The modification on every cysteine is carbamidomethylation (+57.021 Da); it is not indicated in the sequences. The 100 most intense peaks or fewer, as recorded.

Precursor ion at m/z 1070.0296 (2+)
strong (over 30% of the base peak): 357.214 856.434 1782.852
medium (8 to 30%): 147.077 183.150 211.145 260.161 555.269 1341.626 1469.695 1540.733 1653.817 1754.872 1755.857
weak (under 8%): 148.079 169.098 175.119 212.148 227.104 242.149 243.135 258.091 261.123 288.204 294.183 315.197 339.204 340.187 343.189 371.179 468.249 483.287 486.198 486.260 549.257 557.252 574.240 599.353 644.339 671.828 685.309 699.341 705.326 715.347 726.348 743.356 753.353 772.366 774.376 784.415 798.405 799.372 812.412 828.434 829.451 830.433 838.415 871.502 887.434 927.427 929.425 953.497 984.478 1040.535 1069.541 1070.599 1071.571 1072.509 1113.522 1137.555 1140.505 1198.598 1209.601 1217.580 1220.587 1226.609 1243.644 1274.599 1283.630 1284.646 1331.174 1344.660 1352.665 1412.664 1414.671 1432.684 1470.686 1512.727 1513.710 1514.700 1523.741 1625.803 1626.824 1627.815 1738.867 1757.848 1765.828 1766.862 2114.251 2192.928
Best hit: RWPDSTLPCLDAGALEPLQ
Chance of being right: 99%
Next best: n/a
Modifications: only the fixed ones
Molecular formula: C94H147N25O30S
Explained intensity: 77%
Protein: o-succinylbenzoate synthase (menC, A0A7H8UI30)
Location: 303-321
Protein's organism: Enterobacter cloacae
Observed mass: 2138.045 Da
Ion assignments: 147.077 [y1]; 148.079 [y1 iso1]; 183.150 [int. LP-CO]; 211.145 [int. LP]; 212.148 [int. LP iso1]; 227.104 [int. EP]; 242.149 [y2-H2O]; 243.135 [y2-NH3]; 258.091 [int. PC]; 260.161 [y2]; 315.197 [a2]; 339.204 [y3-H2O]; 340.187 [y3-NH3]; 343.189 [b2]; 357.214 [y3]; 468.249 [y4-H2O]; 486.198 [int. WPDS]; 486.260 [y4]; 555.269 [b4]; 557.252 [b9++]; 599.353 [y5]; 726.348 [b13-H2O++]; 743.356 [b6]; 828.434 [a7]; 838.415 [b7-H2O]; 856.434 [b7]; 953.497 [b8]; 1113.522 [b9]; 1226.609 [b10]; 1283.630 [y12]; 1341.626 [b11]; 1412.664 [b12]; 1469.695 [b13]; 1470.686 [b13 iso1]; 1512.727 [a14]; 1540.733 [b14]; 1653.817 [b15]; 1765.828 [b16-NH3]; 1782.852 [b16]

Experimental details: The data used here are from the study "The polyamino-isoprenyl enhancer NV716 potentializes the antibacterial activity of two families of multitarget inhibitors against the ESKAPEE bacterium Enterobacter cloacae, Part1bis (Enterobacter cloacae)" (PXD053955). The sample was prepared from Enterobacter cloacae. Cells treated overnight with probe plus NV716 were bead-lysed, clicked to desthiobiotin-PEG3-azide and enriched on streptavidin. Proteins ran briefly into a NuPAGE gel and were trypsin digested. LC-MS/MS ran on a Q Exactive Plus with HCD, label-free quantification. Recorded for this sample: strain: ATCC 23355; material: cell lysate; extract: streptavidin enrichment of click-labelled proteins. Proteins were digested with trypsin. Acquisition instrument: Q Exactive Plus. Multiply charged fragments may be listed at their singly charged m/z, since the data were charge-deconvoluted.